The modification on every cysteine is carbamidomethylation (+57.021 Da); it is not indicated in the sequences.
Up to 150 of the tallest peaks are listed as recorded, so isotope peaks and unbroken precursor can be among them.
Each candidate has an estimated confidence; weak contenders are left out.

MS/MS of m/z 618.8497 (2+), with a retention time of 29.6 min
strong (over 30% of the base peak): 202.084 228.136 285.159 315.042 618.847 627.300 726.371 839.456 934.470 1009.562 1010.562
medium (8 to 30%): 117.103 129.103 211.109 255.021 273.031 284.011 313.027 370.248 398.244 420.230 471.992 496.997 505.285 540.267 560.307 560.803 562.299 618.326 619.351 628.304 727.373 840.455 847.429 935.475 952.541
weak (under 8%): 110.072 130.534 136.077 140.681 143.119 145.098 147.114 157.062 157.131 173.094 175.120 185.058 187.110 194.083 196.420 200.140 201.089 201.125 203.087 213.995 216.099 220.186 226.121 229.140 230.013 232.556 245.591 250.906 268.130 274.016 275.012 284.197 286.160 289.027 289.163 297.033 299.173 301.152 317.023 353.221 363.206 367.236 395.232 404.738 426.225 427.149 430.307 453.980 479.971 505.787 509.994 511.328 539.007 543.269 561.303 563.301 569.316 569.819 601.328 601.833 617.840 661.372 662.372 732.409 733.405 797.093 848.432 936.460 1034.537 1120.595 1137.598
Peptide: VQGIIVSNHGGR (very high)
Modifications: none; Elemental formula: C52H89N19O16; Theoretical neutral mass: 1235.6735 Da; Explained intensity: 67%; Bonds covered: 10 of 11; Protein match: 2-Hydroxyacid oxidase 2 (HAO2, Q9NYQ3); Organism: Homo sapiens
Fragment matches: y1 175.120 | y3 289.163 | y4 426.225 | y5 540.267 | y6 627.300 | y7 726.371 | y8 839.456 | y8++ 420.230 | y9 952.541 | y10 1009.562 | y10++ 505.285 | y11++ 569.316 | b2 228.136 | b3 285.159 | b4 398.244 | b5 511.328 | y11-NH3 1120.595 | y11-H2O++ 560.307 | y11-NH3++ 560.803 | b2-NH3 211.109 | b3-NH3 268.130 | a2 200.140 | a4 370.248 | prec++ 618.847 | internal VS 187.110 | internal SN 202.084 | internal GII 284.197 | internal QGI 299.173 | internal VSN 301.152 | Imm-H 110.072 | internal SN isotope 203.087 | b2 isotope 229.140 | b3 isotope 286.160 | y10++ isotope 505.787 | y11-NH3++ isotope 561.303 | y11++ isotope 569.819 | prec++ isotope 619.351 | y6 isotope 628.304 | y7 isotope 727.373 | y8 isotope 840.455 | y10 isotope 1010.562

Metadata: Organism: Homo sapiens. Fragmentation was carried out by HCD.